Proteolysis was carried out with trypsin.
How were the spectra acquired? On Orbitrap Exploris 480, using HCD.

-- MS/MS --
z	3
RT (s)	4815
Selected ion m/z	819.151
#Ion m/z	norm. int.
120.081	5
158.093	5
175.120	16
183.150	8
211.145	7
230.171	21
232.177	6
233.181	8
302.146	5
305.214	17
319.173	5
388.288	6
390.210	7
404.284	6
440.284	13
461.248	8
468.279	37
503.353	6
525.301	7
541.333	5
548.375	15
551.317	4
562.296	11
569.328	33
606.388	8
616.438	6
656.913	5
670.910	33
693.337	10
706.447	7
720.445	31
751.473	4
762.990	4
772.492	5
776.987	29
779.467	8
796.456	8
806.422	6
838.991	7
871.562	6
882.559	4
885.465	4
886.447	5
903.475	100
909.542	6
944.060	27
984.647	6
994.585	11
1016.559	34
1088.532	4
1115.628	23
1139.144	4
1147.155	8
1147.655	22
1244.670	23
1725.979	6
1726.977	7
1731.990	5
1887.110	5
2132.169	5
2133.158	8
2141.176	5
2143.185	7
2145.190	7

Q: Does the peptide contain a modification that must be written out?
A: Yes - a TMTpro tag on the N-terminus and a TMTpro tag on K5.

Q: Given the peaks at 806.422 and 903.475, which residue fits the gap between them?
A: The spacing of 97.053 matches proline (P), whose residue mass is 97.053.

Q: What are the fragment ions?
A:
y1 +R: 175.120
y3 +GS: 319.173
y4 +A: 390.210
y5 +A: 461.248
y6 +T: 562.296
y7 +M: 693.337
y8 +L: 806.422
y9 +P: 903.475
y10 +L: 1016.559
y11 +V: 1115.628
y12 +E: 1244.670
y13^2 +K(+304.21): 838.991
y15 +PL: 1887.110
y15^2: 944.060
y16^2 +T: 994.585
b1 +(+304.21)-Y: 468.279
b2 +T: 569.328
b4 +PL: 779.467
b5^2 +K(+304.21): 606.388
b6^2 +E: 670.910
b7^2 +V: 720.445
b8^2 +L: 776.987
y1-NH3: 158.093
y3-NH3: 302.146
y9-H2O: 885.465
y9-NH3: 886.447
b2-H2O: 551.317
a1: 440.284
a2: 541.333
a4: 751.473
internal PL-CO: 183.150
internal PL: 211.145
internal PLK(+304.21)E: 772.492
internal PLK(+304.21)EV: 871.562
internal PLK(+304.21)EVL: 984.647
intact tag: 305.214

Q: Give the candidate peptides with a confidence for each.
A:
1. (+304.21)-YTPLK(+304.21)EVLPLMTAAGSR (99%)

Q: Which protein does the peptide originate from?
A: NLR family member X1 (Nlrx1, Q3TL44), residues 220 to 236.

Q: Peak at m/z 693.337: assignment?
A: The ion observed at m/z 693.337 is y7. It represents the last 7 residues (MTAAGSR), charge 1+.

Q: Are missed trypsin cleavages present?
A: Yes, 1; the enzyme did not cut after K5.